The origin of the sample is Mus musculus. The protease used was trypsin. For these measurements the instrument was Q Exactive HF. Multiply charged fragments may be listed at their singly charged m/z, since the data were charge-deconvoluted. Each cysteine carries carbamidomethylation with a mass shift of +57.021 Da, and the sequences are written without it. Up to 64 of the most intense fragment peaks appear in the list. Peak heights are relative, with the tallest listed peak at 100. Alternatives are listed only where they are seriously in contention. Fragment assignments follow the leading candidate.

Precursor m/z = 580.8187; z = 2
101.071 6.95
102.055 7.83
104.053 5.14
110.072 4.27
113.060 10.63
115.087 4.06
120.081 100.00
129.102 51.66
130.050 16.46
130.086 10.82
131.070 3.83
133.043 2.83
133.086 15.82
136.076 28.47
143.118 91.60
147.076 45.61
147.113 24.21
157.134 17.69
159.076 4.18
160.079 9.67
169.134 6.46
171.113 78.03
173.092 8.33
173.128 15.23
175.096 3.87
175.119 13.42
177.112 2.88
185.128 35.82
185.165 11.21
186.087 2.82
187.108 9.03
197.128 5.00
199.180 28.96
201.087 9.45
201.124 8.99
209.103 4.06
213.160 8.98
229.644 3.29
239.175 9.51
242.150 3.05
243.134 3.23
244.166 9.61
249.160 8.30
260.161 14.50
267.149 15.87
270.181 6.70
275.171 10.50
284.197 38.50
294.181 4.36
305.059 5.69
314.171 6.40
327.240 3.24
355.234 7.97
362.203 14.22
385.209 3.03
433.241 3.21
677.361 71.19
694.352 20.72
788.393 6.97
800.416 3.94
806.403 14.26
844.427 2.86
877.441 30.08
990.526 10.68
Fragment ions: 147.113 y1 +K, 275.171 y2 +Q, 362.203 y3 +S, 433.241 y4 +A, 677.361 y6 +PF, 806.403 y7 +E, 877.441 y8 +A, 990.526 y9 +L, 171.113 b2 +AV, 284.197 b3 +L, 355.234 b4 +A, 129.102 y1-H2O, 130.086 y1-NH3, 788.393 y7-H2O, 143.118 a2, 327.240 a4, 157.134 int LA-CO, 159.076 int AS, 173.092 int AE-CO, 185.128 int LA, 185.165 int VL-CO, 201.087 int AE, 213.160 int VL, 314.171 int LAE, 101.071 imm(Q), 102.055 imm(E), 120.081 imm(F)
Best match: AVLAEPFASQK
Estimated probability: 99%
Calculated mass: 1159.6237 Da
Precursor mass error: -0.8 ppm
Share of listed intensity explained: 65%
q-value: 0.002
Peptide ends: one end was not made by the enzyme
Residues the ladder does not order: A1-V2, P6-F7